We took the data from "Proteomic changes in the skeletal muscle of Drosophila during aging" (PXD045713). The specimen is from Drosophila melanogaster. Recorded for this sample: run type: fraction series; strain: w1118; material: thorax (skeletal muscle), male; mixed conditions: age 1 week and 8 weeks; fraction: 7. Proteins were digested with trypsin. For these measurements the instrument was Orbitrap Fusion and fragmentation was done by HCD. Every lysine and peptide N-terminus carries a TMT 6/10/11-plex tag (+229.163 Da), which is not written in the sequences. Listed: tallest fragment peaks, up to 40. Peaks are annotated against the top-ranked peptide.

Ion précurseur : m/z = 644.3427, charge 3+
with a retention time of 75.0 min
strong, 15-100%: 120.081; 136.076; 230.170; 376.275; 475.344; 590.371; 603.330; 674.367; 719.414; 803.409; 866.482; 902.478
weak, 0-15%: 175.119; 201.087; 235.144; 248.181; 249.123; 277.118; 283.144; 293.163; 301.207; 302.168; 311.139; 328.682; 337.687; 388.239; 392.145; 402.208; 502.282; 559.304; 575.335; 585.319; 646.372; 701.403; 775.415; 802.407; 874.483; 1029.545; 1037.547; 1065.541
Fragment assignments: {"120.08": "immonium F", "136.08": "immonium Y", "201.09": "internal AE", "230.17": "cleaved tag", "249.12": "internal FE-CO", "277.12": "internal FE", "283.14": "internal YF-CO", "301.21": "b1", "311.14": "internal YF", "376.28": "y1", "388.24": "b2", "392.15": "internal FED", "475.34": "y2", "502.28": "b3", "575.34": "a4", "585.32": "b4-H2O", "590.37": "y3", "603.33": "b4", "646.37": "a5", "674.37": "b5", "701.40": "y4-H2O", "719.41": "y4", "775.42": "a6", "803.41": "b6", "866.48": "y5", "874.48": "a7", "902.48": "b7", "1029.55": "y6", "1037.55": "a8", "1065.54": "b8"}
Hits:
1) ASNTAEVYFEDVK	0.99
Elemental formula: C81[13C]8H137N17[15N]2O28; Precursor mass error: -1.4 ppm; Bond coverage: 12 of 12; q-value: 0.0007; Precursor neutral mass: 1930.006 Da; Residues the ladder does not order: none